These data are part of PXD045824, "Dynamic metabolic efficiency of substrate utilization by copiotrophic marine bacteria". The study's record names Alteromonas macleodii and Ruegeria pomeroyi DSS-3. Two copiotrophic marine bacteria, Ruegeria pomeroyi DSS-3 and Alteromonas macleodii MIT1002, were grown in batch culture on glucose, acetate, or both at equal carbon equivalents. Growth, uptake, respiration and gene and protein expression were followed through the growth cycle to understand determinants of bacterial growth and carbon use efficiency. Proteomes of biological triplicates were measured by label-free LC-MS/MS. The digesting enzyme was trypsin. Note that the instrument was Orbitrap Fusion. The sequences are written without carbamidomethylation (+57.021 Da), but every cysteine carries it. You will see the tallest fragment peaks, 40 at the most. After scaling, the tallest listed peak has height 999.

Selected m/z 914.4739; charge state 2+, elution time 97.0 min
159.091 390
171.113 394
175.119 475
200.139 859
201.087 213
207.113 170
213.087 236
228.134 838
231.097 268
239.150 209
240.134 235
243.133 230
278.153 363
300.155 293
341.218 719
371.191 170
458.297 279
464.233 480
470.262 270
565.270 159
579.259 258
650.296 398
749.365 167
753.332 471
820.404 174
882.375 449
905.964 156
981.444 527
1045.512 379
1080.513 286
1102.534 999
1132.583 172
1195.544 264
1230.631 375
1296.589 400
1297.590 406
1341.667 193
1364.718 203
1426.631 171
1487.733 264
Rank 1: NLLEQKGPQAVADWMK
Assignment confidence: firm
Formula: C81H130N22O24S; Monoisotopic mass: 1826.9349 Da; Precursor mass error: -0.9 ppm; Share of listed intensity explained: 56%; Bonds covered: 12 of 15; From protein: Pyruvate carboxylase (pyc, Q5LU87); Protein positions: 513-528; Organism: Ruegeria pomeroyi
Fragment annotation:
m/z 159.09: immonium W
m/z 200.14: a2
m/z 228.13: b2
m/z 243.13: int(LE)
m/z 278.15: y2
m/z 341.22: b3
m/z 371.19: int(LEQ)
m/z 464.23: y3
m/z 470.26: b4
m/z 579.26: y4
m/z 650.30: y5
m/z 749.37: y6
m/z 820.40: y7
m/z 905.96: precursor-NH3++
m/z 1045.51: y9
m/z 1102.53: y10
m/z 1230.63: y11
m/z 1341.67: y12-NH3
m/z 1364.72: b13
m/z 1487.73: y13
Probable co-eluting peptide: GLETETDVVEGMQFDR [z=2] - b2 171.11, y1 175.12, b3 300.16, y4 565.27, y6 753.33, y7 882.38, y8 981.44, y9 1080.51, y10 1195.54, y11 1296.59